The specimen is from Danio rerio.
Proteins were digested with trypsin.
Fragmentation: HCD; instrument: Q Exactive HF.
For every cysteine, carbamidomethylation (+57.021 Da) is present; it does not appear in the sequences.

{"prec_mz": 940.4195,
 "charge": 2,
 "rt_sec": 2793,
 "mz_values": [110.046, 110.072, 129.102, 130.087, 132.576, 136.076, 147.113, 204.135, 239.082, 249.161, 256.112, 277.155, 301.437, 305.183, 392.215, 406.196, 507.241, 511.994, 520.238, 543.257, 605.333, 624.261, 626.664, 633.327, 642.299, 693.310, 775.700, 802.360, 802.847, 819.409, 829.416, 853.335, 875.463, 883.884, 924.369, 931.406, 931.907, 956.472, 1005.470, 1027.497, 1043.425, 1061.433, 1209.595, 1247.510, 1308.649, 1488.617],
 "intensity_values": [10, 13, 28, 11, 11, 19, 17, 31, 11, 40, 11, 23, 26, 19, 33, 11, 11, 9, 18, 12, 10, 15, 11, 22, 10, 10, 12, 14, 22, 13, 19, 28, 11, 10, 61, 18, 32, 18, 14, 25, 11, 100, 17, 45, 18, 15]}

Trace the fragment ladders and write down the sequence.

The precursor has m/z 940.4195 and charge 2+, which gives a neutral mass of 1878.824 Da.

y ladder as read from the C-terminus, with water plus a proton (19.018) as the base:
y1 147.113: +128.095 = K
y2 204.135: +57.022 = G
y3 305.183: +101.048 = T
y4 392.215: +87.032 = S
y5 507.241: +115.026 = D
y? 693.310: +186.069 = possibly W, or A + D, or E + G (order not shown)
y? 853.335: +160.025 = C(+57.02)
y? 924.369: +71.034 = A
y? 1061.433: +137.064 = H
y? 1247.510: +186.077 = W
Step from the final y ion to the whole peptide (MH+): 632.32 = an unresolved gap

b ladder, read from the N-terminal end, beginning with a proton (1.007):
b2 277.155: +276.148 = possibly L/I + Y (order not shown)
b3 406.196: +129.041 = E
b4 520.238: +114.042 = N
b5 633.327: +113.089 = L/I
b6 819.409: +186.082 = W
b7 956.472: +137.063 = H
b8 1027.497: +71.025 = A
b? 1488.617: +461.120 = an unresolved gap

Together the steps give [276.148]ENLWHAC[186.069]DSTGK, with each open stretch written as its mass. Read L as L or I.

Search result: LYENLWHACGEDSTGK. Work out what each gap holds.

276.148 = LY (calculated 276.147)
186.069 = GE (calculated 186.064)
Its calculated mass is 1878.821 Da, and the precursor gives 1878.824.

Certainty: 99%
Matched peaks: immonium H at 110.07, y1-H2O at 129.10, y1-NH3 at 130.09, immonium Y at 136.08, y1 at 147.11, y2 at 204.14, a2 at 249.16, b2 at 277.16, y3 at 305.18, y4 at 392.22, b3 at 406.20, y5 at 507.24, b4 at 520.24, internal ENLW at 543.26, a5 at 605.33, y11^2 at 624.26, b5 at 633.33, y7 at 693.31, y14^2 at 802.36, b6 at 819.41, y8 at 853.34, y15^2 at 883.88, y9 at 924.37, p-H2O^2 at 931.41, p-NH3^2 at 931.91, b7 at 956.47, b8 at 1027.50, y10-H2O at 1043.43, y10 at 1061.43, y11 at 1247.51, b12 at 1488.62